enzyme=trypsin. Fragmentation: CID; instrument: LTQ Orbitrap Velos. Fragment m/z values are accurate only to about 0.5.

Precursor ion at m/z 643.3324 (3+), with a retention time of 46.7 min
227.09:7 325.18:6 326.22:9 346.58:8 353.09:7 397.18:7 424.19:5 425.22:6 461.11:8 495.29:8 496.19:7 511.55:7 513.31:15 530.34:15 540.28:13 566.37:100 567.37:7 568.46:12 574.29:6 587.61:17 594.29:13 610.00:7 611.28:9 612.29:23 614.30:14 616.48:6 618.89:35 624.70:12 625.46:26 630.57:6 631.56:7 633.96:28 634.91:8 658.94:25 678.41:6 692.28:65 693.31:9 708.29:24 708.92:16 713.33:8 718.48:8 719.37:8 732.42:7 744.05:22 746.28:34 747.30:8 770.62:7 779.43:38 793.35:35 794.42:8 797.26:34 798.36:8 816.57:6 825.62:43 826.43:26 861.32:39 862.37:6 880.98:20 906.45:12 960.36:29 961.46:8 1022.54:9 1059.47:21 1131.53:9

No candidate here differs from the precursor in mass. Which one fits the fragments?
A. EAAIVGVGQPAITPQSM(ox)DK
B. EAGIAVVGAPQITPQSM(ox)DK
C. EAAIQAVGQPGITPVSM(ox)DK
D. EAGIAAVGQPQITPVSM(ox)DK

D.

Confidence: almost certain, 99%
Peak identities:
346.58  y6²⁺
353.09  b4-H2O
397.18  y7²⁺
424.19  b5-H2O
495.29  b6-H2O
513.31  b6
566.37  y10²⁺
568.46  b12²⁺
594.29  b7-H2O
610.00  b13-H2O²⁺
612.29  b7
618.89  b13²⁺
630.57  y11²⁺
658.94  y12²⁺
692.28  y6
693.31  y6 isotope
708.29  y13²⁺
744.05  y14²⁺
779.43  y15²⁺
793.35  y7
794.42  y7 isotope
797.26  b9
798.36  b9 isotope
906.45  y8
1022.54  b11
1131.53  y10